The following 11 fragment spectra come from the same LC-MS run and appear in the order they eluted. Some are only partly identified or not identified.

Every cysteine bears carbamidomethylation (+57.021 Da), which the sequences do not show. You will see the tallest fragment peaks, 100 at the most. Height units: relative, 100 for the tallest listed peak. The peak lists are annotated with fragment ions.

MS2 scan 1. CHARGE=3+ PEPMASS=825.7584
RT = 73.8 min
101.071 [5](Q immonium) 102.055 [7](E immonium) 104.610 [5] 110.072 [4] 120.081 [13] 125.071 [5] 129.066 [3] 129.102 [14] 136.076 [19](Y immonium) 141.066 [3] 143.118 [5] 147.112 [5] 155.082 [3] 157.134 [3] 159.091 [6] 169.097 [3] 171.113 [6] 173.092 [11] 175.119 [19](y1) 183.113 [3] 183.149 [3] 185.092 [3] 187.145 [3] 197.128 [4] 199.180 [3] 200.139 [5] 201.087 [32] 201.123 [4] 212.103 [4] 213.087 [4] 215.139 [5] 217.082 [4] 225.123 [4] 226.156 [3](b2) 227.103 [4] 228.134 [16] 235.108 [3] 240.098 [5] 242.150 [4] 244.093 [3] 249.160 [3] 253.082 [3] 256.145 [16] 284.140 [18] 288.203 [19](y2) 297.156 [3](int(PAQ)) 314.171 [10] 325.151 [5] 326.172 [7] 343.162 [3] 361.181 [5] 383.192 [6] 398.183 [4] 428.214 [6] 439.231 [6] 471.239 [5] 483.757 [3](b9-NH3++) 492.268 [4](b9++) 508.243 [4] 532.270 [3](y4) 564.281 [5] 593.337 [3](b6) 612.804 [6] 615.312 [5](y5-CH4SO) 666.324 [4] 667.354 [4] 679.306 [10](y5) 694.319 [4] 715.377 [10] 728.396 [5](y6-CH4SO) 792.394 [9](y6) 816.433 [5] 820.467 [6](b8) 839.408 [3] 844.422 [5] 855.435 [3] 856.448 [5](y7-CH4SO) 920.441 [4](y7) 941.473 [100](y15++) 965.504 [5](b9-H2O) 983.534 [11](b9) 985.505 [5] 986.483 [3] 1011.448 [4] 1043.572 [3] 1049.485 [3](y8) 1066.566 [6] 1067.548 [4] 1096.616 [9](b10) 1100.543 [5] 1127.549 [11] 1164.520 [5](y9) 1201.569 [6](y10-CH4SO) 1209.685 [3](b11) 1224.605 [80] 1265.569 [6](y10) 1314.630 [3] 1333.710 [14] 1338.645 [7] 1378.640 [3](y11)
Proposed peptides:
1. KPAPAQLNYLLTDEQIM(+15.99)EDLR selected as M+1 (confidence 99%)
Modifications: oxidation on M17; Source protein: Sin3 histone deacetylase corepressor complex component SDS3 (SUDS3, Q9H7L9)

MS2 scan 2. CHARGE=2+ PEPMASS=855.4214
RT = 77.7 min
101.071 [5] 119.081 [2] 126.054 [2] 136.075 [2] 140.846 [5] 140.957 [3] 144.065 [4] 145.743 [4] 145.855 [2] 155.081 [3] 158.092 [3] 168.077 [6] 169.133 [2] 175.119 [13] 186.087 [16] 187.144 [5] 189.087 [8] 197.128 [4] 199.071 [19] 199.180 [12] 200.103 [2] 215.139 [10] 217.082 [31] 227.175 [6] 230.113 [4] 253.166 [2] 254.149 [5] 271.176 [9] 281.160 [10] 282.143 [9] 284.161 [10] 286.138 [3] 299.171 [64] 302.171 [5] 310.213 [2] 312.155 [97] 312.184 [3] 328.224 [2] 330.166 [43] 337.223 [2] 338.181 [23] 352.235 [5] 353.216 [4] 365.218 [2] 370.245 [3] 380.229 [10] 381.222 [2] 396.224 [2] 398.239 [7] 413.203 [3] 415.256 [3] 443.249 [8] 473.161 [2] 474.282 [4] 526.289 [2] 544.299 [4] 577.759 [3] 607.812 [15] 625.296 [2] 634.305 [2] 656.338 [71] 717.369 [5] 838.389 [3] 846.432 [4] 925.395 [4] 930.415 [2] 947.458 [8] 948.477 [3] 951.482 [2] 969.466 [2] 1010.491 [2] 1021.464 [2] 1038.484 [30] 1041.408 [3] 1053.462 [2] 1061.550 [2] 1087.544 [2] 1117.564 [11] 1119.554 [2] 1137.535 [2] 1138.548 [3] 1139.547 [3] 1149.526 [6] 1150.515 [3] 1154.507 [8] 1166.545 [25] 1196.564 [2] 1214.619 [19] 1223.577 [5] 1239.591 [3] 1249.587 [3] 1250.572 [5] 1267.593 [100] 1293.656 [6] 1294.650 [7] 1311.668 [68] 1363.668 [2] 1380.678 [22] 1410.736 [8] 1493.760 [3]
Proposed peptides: not identified

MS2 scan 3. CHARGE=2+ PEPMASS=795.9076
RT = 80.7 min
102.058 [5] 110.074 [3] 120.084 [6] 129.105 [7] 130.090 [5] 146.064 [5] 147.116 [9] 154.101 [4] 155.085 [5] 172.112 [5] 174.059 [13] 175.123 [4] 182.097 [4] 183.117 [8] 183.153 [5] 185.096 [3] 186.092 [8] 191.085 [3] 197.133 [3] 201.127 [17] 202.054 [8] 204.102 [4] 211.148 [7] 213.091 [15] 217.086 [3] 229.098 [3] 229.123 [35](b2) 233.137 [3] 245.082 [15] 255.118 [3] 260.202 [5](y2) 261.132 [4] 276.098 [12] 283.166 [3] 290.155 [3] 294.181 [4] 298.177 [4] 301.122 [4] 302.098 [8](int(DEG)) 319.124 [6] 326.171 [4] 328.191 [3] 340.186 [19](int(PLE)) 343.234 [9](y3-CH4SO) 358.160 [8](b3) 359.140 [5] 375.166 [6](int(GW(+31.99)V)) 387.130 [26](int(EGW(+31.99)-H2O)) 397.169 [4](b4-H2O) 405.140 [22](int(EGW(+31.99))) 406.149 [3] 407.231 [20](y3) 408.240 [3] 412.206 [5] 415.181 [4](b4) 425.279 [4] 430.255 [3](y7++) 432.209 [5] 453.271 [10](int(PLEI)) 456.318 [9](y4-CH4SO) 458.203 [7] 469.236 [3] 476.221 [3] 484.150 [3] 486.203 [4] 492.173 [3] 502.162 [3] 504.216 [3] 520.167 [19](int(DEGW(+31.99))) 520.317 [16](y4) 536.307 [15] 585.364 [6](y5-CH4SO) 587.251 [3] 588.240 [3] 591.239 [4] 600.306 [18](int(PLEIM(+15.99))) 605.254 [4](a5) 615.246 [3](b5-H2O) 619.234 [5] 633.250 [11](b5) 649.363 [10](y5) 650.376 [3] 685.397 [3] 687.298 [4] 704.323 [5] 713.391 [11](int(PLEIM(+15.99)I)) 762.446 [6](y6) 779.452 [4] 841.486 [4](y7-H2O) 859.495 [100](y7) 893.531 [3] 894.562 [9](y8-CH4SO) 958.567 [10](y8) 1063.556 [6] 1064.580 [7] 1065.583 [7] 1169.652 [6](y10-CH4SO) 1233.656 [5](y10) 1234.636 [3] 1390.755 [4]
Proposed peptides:
1. LDEGW(+31.99)VPLEIM(+15.99)IK (confidence 90%)
Modifications: dioxidation on W5 and oxidation on M11; Error: -0.3 ppm; Source protein: Lupus La protein (SSB, P05455)

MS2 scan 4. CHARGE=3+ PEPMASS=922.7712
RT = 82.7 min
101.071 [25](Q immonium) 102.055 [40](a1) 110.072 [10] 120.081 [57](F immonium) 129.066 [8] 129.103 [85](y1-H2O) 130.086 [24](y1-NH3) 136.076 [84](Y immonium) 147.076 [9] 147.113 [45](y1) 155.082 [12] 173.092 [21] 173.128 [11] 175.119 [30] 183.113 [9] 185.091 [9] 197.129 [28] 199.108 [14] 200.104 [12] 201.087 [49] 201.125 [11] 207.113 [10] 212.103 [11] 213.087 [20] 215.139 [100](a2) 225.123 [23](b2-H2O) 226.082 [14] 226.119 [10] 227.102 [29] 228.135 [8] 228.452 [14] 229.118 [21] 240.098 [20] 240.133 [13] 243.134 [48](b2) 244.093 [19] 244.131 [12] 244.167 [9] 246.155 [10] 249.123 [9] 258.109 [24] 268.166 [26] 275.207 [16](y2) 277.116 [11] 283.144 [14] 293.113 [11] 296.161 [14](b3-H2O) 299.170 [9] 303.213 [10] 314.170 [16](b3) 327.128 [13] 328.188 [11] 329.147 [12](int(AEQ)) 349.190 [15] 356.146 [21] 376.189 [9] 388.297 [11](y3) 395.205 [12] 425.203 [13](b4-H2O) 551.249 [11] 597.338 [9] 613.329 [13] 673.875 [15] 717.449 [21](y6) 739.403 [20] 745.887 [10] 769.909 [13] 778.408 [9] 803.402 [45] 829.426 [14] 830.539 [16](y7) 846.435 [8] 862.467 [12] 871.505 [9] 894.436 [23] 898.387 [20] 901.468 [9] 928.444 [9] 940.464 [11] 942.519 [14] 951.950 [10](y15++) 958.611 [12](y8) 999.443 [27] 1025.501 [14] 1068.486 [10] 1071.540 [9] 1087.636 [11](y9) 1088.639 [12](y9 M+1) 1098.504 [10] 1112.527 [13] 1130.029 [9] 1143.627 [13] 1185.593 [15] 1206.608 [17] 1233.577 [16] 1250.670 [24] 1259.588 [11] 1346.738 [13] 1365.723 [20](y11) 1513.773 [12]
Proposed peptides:
1. ELAEQYENEM(+15.99)FDYEQLSELLKK selected as M+1 (confidence 95%)
Modifications: oxidation on M10; Source protein: Dedicator of cytokinesis protein 1 (DOCK1, Q14185)

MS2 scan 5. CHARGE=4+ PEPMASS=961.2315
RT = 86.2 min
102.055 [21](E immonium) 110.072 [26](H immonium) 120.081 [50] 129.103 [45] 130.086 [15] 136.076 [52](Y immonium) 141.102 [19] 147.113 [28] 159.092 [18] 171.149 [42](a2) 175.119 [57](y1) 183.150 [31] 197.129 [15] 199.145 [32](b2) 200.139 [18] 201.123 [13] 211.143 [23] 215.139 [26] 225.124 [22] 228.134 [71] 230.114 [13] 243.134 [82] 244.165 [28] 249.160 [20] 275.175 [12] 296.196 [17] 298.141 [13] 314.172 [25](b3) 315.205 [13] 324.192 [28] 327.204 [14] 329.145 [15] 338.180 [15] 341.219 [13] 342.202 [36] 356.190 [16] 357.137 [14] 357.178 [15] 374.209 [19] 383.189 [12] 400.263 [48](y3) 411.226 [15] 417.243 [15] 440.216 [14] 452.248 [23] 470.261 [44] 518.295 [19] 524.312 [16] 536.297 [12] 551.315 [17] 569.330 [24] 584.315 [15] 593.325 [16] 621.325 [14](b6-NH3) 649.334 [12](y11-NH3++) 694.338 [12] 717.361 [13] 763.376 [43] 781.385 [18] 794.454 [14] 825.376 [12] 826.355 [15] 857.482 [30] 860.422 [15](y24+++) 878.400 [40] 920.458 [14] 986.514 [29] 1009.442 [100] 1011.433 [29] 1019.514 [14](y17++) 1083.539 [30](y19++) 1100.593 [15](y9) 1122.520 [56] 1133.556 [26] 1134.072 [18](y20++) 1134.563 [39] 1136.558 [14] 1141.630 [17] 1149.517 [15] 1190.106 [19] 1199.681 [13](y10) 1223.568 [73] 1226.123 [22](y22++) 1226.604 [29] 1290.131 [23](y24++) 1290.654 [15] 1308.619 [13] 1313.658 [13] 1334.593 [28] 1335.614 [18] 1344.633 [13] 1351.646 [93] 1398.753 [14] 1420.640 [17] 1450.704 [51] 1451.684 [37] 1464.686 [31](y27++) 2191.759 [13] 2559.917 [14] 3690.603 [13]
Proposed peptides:
1. VVDNPIYLSDM(+15.99)GAALTGAESHELQDVLEETN(+0.98)IPKR (confidence 25%)
2. VVDNPIYLSDM(+15.99)GAALTGAESHELQ(+0.98)DVLEETNIPKR (confidence 20%)
3. anything else (confidence 55%)
The doubt is over which residue is modified.

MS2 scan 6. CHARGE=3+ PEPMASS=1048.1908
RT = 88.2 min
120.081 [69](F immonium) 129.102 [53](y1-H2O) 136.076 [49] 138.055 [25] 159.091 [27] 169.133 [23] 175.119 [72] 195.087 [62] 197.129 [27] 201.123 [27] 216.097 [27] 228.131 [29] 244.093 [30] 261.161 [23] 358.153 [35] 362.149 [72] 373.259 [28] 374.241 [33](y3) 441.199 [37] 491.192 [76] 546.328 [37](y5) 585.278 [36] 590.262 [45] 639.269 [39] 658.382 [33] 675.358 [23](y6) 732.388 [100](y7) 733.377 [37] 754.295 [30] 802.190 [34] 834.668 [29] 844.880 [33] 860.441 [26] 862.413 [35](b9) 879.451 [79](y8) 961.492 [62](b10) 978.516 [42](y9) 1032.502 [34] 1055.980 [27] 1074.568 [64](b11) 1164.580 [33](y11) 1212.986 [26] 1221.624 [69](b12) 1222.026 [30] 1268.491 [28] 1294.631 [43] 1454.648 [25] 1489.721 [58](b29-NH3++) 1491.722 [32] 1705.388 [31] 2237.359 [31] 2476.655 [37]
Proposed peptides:
1. KSSTGSISNVLFSTQDPVEDAVFGEATNLK selected as M+1 (confidence 90%)
Modifications: none; Source protein: DENN domain-containing protein 4C (DENND4C, Q5VZ89)

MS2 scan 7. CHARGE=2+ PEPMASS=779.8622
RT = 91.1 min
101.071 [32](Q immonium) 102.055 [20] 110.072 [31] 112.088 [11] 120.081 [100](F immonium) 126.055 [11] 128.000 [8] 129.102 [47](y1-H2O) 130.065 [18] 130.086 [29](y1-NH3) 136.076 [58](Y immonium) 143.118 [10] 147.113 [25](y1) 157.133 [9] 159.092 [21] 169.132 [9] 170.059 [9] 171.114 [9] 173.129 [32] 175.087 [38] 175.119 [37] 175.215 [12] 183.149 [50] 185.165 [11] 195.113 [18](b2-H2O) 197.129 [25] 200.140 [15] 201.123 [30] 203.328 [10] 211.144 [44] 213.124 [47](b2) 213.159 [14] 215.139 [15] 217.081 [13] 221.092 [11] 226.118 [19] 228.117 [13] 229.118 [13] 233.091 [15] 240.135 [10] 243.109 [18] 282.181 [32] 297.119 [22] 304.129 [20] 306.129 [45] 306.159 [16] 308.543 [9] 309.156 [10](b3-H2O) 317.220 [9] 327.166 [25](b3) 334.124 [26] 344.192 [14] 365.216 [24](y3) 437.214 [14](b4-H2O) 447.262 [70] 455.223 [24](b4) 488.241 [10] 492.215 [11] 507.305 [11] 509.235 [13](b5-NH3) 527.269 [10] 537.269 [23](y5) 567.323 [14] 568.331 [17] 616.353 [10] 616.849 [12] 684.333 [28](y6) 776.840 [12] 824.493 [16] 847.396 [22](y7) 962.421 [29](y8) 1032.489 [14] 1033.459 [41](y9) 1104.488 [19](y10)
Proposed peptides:
1. (+27.99)-LANQAADYFGDAFK (confidence 75%)
2. anything else (confidence 25%)

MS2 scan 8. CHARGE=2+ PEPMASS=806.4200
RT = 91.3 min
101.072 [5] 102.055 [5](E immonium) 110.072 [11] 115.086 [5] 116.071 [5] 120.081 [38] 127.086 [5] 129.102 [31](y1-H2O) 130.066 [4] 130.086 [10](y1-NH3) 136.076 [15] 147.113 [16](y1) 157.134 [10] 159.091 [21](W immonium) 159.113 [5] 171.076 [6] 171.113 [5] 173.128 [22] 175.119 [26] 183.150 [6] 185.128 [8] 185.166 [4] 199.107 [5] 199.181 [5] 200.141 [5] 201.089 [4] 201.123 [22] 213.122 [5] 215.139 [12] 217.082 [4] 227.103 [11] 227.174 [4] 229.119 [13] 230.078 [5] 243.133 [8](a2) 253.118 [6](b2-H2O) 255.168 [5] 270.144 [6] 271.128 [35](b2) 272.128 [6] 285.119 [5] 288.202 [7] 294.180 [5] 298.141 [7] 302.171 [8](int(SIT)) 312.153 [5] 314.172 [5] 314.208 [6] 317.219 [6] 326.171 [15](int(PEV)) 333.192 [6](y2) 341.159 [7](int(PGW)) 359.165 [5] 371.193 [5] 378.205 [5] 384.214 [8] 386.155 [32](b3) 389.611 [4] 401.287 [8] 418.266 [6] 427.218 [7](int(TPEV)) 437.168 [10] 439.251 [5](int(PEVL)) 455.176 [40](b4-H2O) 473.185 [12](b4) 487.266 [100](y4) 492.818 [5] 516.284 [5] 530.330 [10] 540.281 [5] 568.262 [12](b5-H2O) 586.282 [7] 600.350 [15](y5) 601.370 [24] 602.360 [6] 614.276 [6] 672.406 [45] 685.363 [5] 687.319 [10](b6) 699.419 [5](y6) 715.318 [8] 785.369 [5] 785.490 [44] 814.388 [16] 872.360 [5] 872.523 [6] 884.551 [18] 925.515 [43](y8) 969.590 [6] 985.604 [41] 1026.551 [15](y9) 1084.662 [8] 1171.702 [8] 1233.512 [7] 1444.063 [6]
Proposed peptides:
1. (+27.99)-ELDSITPEVLPGWK (confidence 85%)
2. anything else (confidence 15%)
Modifications: formylation on the N-terminus; Error: +3.9 ppm; Source protein: MICOS complex subunit MIC60 (IMMT, Q16891)

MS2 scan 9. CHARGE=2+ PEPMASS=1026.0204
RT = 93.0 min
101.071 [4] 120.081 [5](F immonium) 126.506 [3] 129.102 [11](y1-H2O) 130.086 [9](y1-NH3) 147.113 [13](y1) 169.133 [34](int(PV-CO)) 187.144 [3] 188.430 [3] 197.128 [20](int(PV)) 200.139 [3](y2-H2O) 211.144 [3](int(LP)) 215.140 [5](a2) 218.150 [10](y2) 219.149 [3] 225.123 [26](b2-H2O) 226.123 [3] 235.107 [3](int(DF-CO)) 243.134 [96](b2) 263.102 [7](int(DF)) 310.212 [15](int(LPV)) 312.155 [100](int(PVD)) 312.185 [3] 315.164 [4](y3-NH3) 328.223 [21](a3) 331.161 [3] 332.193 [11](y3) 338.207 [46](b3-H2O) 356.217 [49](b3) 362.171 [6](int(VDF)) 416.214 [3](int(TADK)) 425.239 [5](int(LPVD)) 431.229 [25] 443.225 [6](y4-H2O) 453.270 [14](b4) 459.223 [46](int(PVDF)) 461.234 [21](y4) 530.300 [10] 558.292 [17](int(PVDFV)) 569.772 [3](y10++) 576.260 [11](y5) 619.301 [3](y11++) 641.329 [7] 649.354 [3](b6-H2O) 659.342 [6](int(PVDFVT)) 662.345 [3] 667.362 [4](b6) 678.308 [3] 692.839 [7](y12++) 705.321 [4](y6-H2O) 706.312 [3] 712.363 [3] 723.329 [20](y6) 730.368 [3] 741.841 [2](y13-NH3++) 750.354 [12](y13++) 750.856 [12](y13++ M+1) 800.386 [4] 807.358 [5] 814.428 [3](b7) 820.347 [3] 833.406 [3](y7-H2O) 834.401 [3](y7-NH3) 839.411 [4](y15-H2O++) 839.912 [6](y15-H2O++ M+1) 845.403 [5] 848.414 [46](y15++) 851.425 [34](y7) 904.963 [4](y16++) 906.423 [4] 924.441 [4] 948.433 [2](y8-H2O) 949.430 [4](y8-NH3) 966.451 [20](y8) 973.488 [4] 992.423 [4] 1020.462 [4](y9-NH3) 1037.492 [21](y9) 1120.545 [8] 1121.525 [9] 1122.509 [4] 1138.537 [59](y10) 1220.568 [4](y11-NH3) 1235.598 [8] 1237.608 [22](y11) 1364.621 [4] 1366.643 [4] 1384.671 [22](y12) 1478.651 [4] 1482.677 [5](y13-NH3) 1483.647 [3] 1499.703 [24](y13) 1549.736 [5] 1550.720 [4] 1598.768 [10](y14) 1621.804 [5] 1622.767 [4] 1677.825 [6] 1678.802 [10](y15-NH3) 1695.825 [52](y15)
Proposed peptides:
1. (+27.99)-ITLPVDFVTADKFDENAK (confidence 90%)
Modifications: formylation on the N-terminus; Error: +0.2 ppm; Source protein: Phosphoglycerate kinase 1 (PGK1, P00558)

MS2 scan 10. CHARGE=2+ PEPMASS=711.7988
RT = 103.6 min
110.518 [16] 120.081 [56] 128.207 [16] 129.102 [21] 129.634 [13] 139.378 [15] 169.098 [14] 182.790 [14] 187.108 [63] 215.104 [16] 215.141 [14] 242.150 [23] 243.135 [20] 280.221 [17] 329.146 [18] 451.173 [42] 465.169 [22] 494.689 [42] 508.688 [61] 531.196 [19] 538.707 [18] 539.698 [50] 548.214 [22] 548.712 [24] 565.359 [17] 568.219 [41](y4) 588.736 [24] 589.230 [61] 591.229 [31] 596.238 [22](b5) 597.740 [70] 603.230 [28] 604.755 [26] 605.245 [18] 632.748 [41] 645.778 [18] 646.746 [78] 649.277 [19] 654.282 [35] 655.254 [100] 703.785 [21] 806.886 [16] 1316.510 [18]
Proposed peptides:
1. GYYDPKEM(+15.99)MDR selected as M+2 (confidence 15%)
2. GYYDPKEMM(+15.99)DR selected as M+2 (confidence 15%)
3. anything else (confidence 70%)
The doubt is over which residue is modified.

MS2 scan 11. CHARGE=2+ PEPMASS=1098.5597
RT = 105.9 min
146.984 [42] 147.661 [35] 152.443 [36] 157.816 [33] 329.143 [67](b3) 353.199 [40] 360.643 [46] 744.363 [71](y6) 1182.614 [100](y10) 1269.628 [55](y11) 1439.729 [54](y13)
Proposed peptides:
1. NDVLDSLGISPDLLPED(-18.01)FVR (confidence 30%)
2. NDVLDSLGISPDLLPE(-18.01)DFVR (confidence 5%)
3. anything else (confidence 65%)
The doubt is over which residue is modified.

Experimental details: The sample is from Homo sapiens. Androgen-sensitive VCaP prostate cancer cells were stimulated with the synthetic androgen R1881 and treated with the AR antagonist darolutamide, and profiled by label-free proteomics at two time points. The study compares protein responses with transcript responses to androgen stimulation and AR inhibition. Sample details: strain: VCaP; material: prostate cancer cell line. For digestion, trypsin was used. Spectra were recorded on Q Exactive Plus using HCD fragmentation.